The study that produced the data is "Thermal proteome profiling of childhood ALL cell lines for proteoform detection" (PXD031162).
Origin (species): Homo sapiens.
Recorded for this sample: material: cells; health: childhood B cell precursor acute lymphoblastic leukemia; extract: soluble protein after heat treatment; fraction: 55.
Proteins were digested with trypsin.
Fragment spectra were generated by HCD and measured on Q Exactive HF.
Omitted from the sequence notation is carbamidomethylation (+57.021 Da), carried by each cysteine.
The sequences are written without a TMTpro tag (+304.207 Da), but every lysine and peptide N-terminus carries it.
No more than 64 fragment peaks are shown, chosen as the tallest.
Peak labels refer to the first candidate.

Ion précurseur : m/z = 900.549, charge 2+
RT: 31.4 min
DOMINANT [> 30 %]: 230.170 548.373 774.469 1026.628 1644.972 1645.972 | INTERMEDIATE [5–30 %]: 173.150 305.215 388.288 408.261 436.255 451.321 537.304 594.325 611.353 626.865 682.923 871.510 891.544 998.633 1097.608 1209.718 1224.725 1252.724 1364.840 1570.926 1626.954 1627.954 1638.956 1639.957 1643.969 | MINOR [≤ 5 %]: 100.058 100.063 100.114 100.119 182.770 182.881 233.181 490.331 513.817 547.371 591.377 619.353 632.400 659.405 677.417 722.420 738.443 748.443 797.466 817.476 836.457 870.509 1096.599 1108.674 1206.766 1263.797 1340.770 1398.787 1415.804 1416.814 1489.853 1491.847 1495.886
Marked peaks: 451.321: y1 | 548.373: y2 | 677.417: y3 | 774.469: y4 | 1206.766: y5 | 1263.797: y6 | 632.400: y6^2+ | 1364.840: y7 | 682.923: y7^2+ | 436.255: b1 | 537.304: b2 | 594.325: b3 | 1026.628: b4 | 513.817: b4^2+ | 1252.724: b6 | 626.865: b6^2+ | 659.405: y3-H2O | 408.261: a1 | 998.633: a4 | 1224.725: a6 | 891.544: prec-H2O^2+ | 490.331: int. GK | 591.377: int. TGK | 305.215: cleaved tag
Match: MTGKPEPK, probability 0.99
Molecular formula: C62[13C]21H141N13[15N]6O21S; Theoretical neutral mass: 1799.0797 Da; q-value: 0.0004; From protein: 5'-nucleotidase domain-containing protein 1 (NT5DC1, Q5TFE4); Protein positions: 300-307; Protein's organism: Homo sapiens; Measured neutral mass: 1799.083 Da